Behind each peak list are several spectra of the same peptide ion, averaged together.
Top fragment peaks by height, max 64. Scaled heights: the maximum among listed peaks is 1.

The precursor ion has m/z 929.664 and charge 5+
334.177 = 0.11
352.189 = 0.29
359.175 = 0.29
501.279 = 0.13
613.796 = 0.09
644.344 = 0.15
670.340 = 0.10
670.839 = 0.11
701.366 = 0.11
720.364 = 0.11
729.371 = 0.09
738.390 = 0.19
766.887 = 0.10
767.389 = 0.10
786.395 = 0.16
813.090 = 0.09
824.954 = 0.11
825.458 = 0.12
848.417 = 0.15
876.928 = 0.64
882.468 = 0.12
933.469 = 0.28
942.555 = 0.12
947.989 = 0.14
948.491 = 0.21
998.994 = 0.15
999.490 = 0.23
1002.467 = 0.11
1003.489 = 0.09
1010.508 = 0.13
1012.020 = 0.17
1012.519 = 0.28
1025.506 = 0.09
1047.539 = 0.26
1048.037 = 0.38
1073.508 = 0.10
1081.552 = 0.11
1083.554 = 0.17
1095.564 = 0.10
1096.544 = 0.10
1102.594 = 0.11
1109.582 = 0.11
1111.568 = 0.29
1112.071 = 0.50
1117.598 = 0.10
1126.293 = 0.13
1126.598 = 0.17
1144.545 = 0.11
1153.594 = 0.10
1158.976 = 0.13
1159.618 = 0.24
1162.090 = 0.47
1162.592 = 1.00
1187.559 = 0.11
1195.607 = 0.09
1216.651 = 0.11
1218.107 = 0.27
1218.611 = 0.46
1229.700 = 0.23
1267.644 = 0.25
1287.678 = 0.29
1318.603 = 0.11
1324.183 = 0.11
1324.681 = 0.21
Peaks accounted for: 1287.678 y12 | 644.344 y12++ | 767.389 y14++ +MN[Deamidated] | 999.490 y18++ | 1109.582 y31+++ | 1324.681 y37+++ | 1187.559 b10 | 1318.603 b11 +M | 1081.552 b19++ | 1153.594 b21++ +SG | 1218.107 b22++ +E | 1267.644 b23++ +V | 1324.183 b24++ +L | 1096.544 y20-H2O++ | 334.177 int LGY | 1218.611 b22++ iso1
Candidate: ELDWEKTDGLMPVIVQHAVSGEVLMLGYMN[Deamidated]PEALDKTLESGK, low, 55%

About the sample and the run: The sample comes from Escherichia coli. Ion dissociation was performed by HCD.